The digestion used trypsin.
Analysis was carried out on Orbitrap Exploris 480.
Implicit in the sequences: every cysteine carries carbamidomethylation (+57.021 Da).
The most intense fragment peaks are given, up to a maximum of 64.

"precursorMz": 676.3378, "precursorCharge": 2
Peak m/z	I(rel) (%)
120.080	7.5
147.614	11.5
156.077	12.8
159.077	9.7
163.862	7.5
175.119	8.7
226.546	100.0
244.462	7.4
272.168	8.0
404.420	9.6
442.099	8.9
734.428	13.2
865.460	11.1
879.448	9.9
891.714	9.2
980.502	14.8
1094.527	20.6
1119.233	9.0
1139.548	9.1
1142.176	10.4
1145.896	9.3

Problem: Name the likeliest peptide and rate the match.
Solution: SAVNDMAEFVLR (0.99)

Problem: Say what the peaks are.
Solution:
m/z 175.119: y1
m/z 734.428: y6
m/z 865.460: y7
m/z 980.502: y8
m/z 1094.527: y9
m/z 159.077: b2
m/z 120.080: imm F